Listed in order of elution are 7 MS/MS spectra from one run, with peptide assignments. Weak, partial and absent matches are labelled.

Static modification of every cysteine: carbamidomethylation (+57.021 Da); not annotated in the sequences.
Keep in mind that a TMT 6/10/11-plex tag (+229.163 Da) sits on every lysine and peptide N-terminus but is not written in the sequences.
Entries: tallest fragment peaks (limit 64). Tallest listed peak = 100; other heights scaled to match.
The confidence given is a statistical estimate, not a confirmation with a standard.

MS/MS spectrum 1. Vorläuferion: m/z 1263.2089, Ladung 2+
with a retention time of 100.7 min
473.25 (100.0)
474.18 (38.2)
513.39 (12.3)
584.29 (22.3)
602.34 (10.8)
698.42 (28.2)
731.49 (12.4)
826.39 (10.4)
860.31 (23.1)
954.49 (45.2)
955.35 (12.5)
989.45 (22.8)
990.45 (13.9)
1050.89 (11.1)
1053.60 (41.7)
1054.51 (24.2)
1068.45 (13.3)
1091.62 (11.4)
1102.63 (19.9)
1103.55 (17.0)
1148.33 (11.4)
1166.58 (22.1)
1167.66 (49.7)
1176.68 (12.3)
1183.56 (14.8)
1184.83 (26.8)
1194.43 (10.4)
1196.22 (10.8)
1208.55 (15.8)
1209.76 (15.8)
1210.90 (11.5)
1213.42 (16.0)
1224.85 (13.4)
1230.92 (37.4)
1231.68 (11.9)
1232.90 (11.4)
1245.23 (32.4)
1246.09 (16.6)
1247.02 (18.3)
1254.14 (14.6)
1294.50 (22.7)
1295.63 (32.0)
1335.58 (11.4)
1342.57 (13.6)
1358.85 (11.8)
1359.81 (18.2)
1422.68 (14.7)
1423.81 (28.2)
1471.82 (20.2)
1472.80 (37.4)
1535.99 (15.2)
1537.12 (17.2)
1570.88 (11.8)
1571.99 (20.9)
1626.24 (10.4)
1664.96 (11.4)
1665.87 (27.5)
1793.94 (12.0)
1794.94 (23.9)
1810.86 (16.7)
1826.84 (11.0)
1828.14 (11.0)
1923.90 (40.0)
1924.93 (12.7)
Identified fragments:
- 473.25: y2 +PK
- 602.34: y3 +E
- 731.49: y4 +E
- 860.31: y5 +E
- 989.45: y6 +E
- 1102.63: y7 +L
- 1230.92: y8 +Q
- 1358.85: y9 +Q
- 1471.82: y10 +L
- 1570.88: y11 +V
- 1826.84: y13 +QQ
- 1091.62: y17^2
- 513.39: b3 +LVA
- 698.42: b5 +GQ
- 826.39: b6 +Q
- 954.49: b7 +Q
- 1053.60: b8 +V
- 1166.58: b9 +L
- 1422.68: b11 +QQ
- 1535.99: b12 +L
- 1664.96: b13 +E
- 1793.94: b14 +E
- 584.29: y3-18
- 474.18: y2 isotope
- 955.35: b7 isotope
- 990.45: y6 isotope
- 1054.51: b8 isotope
- 1103.55: y7 isotope
- 1537.12: b12 isotope
Match: LVAGQQQVLQQLEEEEPK selected as M+1 (firm)
Calculated monoisotopic mass: 2523.3950 Da
Matched intensity: 49%
Protein: 1-phosphatidylinositol 4,5-bisphosphate phosphodiesterase beta-3 (Plcb3, P51432)
Protein positions: 1150-1167

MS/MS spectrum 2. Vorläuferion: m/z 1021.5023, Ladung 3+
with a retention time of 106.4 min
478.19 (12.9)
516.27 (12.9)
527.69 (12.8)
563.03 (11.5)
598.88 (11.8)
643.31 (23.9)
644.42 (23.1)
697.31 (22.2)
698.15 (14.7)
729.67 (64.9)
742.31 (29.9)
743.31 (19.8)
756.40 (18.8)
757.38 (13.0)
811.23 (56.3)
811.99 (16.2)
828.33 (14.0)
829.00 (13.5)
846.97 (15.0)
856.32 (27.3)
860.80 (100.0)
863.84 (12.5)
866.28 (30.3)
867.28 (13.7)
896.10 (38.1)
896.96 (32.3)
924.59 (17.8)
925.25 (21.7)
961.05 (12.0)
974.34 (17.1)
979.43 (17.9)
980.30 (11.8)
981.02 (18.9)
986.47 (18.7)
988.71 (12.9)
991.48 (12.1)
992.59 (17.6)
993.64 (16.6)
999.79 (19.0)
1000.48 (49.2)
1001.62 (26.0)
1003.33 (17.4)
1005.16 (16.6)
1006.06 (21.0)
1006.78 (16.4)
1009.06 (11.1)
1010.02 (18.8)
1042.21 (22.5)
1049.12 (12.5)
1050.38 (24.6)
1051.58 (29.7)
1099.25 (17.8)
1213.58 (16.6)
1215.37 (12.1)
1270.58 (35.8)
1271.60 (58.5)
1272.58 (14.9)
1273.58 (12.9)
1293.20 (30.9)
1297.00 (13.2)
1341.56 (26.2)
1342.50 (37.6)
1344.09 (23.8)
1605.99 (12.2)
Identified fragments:
- 478.19: y4
- 866.28: y7 +CLD
- 979.43: y8 +L
- 1050.38: y9 +A
- 1213.58: y10 +Y
- 1270.58: y11 +G
- 1341.56: y12 +A
- 643.31: b4
- 756.40: b5 +I
- 563.03: b9^2
- 1342.50: b11 +AM(+15.99)
- 729.67: b12^2 +D
- 811.23: b13^2 +Y
- 860.80: b14^2 +V
- 896.10: b15^2 +A
- 1006.06: b17^2 +GY
- 924.59: b16^2 or y16-18^2
- 867.28: y7 isotope
- 980.30: y8 isotope
Match: RGEAIPEAAAM(+15.99)DYVAGYALCLDMTAR selected as M+2 (firm)
Calculated monoisotopic mass: 3059.4718 Da
Matched intensity: 40%
Protein: Oxaloacetate tautomerase FAHD1, mitochondrial (Fahd1, Q8R0F8)
Protein positions: 78-103

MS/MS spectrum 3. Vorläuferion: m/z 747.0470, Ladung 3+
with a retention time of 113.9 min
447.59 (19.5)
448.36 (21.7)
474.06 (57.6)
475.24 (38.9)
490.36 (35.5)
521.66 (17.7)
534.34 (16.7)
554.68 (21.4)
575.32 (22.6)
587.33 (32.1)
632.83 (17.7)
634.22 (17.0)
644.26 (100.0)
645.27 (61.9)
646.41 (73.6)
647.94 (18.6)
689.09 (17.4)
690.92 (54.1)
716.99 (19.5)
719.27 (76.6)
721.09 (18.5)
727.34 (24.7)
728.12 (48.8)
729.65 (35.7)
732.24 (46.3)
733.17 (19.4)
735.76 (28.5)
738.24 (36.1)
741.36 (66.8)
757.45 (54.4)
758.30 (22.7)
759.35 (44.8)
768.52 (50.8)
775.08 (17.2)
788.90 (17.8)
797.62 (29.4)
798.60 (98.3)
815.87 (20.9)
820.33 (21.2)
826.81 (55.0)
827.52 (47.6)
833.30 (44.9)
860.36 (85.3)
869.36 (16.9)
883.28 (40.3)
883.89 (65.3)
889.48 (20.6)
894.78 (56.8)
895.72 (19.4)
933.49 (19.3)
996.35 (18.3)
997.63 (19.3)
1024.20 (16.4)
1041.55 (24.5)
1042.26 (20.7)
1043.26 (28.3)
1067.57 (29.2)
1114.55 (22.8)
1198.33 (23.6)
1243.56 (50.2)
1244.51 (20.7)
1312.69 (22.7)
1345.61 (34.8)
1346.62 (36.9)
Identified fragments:
- 474.06: y4
- 587.33: y5 +I
- 644.26: y6 +G
- 757.45: y7 +L
- 447.59: y8^2 +H
- 1041.55: y9 +F
- 521.66: y9^2
- 1243.56: y11 +AM
- 741.36: b10^2
- 826.81: b12^2 +LG
- 883.28: b13^2 +I
- 788.90: b11-18^2
- 758.30: y7 isotope
- 1244.51: y11 isotope
Match: EFLCSEAMFHLGIPTTR selected as M+1 (tentative)

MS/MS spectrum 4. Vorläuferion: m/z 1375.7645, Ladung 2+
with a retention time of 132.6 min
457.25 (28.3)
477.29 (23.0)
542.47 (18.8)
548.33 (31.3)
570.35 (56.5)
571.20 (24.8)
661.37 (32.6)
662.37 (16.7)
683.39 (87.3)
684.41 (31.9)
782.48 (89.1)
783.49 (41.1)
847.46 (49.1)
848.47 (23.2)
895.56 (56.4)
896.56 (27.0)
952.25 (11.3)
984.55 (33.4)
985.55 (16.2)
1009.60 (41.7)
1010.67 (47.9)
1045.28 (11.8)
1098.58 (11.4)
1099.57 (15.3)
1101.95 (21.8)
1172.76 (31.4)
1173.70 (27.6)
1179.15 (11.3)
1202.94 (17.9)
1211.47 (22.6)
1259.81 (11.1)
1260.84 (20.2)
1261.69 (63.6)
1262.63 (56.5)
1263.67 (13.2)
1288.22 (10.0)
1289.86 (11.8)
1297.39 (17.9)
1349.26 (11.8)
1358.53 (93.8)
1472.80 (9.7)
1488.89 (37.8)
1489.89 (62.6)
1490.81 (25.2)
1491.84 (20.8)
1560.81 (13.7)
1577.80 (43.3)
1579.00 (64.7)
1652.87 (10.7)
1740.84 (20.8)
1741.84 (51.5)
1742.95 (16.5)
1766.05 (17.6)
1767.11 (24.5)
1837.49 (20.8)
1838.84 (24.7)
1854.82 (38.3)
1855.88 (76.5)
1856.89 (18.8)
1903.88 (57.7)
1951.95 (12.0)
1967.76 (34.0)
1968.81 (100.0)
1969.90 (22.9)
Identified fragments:
- 477.29: y2 +TK
- 548.33: y3 +A
- 661.37: y4 +L
- 847.46: y5 +W
- 984.55: y6 +H
- 1098.58: y7 +N
- 1261.69: y8 +Y
- 1577.80: y11 +SND
- 1740.84: y12 +Y
- 1854.82: y13 +N
- 1967.76: y14 +L
- 457.25: b3 +VAG
- 570.35: b4 +L
- 683.39: b5 +L
- 782.48: b6 +V
- 895.56: b7 +L
- 1009.60: b8 +N
- 1172.76: b9 +Y
- 1259.81: b10 +S
- 1488.89: b12 +ND
- 952.25: b15^2 +YNH
- 1045.28: b16^2 +W
- 1472.80: y10-18
- 1560.81: y11-17
- 571.20: b4 isotope
- 662.37: y4 isotope
- 684.41: b5 isotope
- 783.49: b6 isotope
- 848.47: y5 isotope
- 896.56: b7 isotope
- 985.55: y6 isotope
- 1173.70: b9 isotope
- 1262.63: y8 isotope
Match: VAGLLVLNYSNDYNHWLATK selected as M+1 (tentative) / VAGLLVLN(+0.98)YSNDYNHWLATK (tentative)
The extra dalton could be deamidation or an isotope peak.
Protein: Carbamoyl-phosphate synthase [ammonia], mitochondrial (Cps1, Q8C196)
Protein positions: 128-147

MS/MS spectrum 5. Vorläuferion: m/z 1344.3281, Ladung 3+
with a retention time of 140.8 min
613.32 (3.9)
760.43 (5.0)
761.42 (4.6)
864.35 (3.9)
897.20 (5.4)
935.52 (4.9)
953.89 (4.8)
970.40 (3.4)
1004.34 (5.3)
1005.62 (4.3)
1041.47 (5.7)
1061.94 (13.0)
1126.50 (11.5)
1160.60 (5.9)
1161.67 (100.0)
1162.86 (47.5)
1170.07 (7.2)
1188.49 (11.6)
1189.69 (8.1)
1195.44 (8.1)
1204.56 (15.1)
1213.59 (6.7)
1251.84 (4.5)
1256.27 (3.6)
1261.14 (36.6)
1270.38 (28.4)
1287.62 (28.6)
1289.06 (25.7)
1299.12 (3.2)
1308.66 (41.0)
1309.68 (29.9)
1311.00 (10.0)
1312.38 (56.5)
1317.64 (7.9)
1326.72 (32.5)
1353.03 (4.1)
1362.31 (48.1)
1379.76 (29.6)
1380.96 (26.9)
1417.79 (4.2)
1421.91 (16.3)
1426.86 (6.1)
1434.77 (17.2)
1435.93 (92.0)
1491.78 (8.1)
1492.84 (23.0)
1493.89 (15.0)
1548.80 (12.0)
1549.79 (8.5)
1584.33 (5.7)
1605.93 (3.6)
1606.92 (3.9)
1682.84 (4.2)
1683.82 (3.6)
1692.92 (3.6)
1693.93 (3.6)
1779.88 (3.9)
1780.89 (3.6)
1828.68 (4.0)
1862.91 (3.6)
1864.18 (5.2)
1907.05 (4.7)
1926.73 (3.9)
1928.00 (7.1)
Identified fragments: no assignments
Match: no peptide assigned

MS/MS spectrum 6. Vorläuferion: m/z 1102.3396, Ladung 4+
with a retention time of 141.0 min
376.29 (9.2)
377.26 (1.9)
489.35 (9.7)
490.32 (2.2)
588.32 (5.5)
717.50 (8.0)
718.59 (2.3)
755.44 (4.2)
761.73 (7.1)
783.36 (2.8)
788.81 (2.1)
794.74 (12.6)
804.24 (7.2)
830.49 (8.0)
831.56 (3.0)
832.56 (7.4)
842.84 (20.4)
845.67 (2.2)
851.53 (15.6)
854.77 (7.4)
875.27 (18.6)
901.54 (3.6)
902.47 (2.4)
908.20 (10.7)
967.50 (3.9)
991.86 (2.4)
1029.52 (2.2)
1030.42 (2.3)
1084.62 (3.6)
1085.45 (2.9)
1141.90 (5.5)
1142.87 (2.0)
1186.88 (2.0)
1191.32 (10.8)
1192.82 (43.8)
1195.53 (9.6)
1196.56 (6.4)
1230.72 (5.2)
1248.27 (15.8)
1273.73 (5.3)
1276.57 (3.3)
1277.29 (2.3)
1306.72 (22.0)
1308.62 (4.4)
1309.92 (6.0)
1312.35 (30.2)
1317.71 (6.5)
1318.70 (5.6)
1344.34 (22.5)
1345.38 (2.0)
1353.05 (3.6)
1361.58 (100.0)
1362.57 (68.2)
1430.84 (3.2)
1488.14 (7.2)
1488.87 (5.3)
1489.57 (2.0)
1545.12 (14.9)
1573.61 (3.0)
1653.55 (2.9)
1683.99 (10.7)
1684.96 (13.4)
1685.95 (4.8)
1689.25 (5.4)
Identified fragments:
- 376.29: y1 +K
- 489.35: y2 +L
- 588.32: y3 +V
- 717.50: y4 +E
- 830.49: y5 +L
- 901.54: y6 +A
- 1029.52: y7 +Q
- 1317.71: y10 +GCA
- 1430.84: y11 +L
- 1683.99: y14 +PGV
- 842.84: y14^2
- 1306.72: y36^3
- 1191.32: b20^2
- 1248.27: b21^2 +L
- 1276.57: b22^2 +G
- 1312.35: b23^2 +A
- 1361.58: b24^2 +V
- 1545.12: b28^2
- 377.26: y1 isotope
- 490.32: y2 isotope
- 718.59: y4 isotope
- 831.56: y5 isotope
- 902.47: y6 isotope
- 1318.70: y10 isotope
- 1684.96: y14 isotope
Match: CVFPRPPPPETVTN(+0.98)CADGGVLGAVPGVLGCAQALEVLK selected as M+1 (tentative) / CVFPRPPPPETVTNCADGGVLGAVPGVLGCAQALEVLK selected as M+2 (speculative)
The extra dalton could be deamidation or an isotope peak.
Protein: Adenylyltransferase and sulfurtransferase MOCS3 (Mocs3, A2BDX3)
Protein positions: 225-262

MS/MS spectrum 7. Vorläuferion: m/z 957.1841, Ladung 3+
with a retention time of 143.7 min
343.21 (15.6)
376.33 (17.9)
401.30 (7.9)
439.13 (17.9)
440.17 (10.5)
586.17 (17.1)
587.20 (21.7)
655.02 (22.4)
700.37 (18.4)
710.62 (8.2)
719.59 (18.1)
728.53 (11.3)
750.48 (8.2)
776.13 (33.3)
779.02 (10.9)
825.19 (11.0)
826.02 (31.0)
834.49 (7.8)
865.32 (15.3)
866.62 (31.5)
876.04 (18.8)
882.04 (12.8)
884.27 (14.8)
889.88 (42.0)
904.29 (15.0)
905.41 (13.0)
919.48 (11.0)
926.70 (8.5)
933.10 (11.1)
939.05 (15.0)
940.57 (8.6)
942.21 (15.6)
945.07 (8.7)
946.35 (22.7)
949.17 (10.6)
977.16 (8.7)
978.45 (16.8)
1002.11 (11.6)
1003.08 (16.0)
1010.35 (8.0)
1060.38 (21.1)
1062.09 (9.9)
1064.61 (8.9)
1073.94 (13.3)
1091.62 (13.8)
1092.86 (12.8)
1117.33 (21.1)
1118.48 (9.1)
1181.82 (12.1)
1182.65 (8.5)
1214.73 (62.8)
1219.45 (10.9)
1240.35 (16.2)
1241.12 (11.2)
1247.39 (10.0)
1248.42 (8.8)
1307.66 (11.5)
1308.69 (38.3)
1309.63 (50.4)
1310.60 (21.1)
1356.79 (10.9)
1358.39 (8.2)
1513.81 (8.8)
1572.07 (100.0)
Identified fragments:
- 376.33: y1 +K
- 750.48: y4 +NEM
- 865.32: y5 +D
- 978.45: y6 +L
- 1091.62: y7 +I
- 1002.11: y15^2
- 343.21: b1 +L
- 866.62: b6
- 1309.63: b10
- 719.59: b11^2 +Q
- 776.13: b12^2 +L
- 889.88: b14^2 +VQ
- 1060.38: b17^2 +ILD
- 1117.33: b18^2 +N
- 1181.82: b19^2 +E
- 1247.39: b20^2 +M
- 1310.60: b10 isotope
Match: LESGHLPSMQQLVQILDNEMK selected as M+1 (good) / LESGHLPSMQQ(+0.98)LVQILDNEMK (speculative)
The extra dalton could be deamidation or an isotope peak.
Calculated monoisotopic mass: 2867.5291 Da
Matched intensity: 32%
Protein: Thioredoxin reductase-like selenoprotein T (Selenot, P62342)
Protein positions: 162-182

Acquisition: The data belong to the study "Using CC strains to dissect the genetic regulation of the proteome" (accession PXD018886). Derived from Mus musculus. Liver lysed in urea/EPPS, reduced, alkylated, Lys-C/trypsin digested, TMT11plex labelled with pooled reference channel, basic pH reversed-phase fractionation (12 of 24 fractions), nanoLC on Accucore C18, Orbitrap Fusion Lumos SPS-MS3. The enzyme used for digestion was trypsin. Setup: Orbitrap Fusion Lumos, CID. Expect fragment mass errors of up to 0.5 m/z.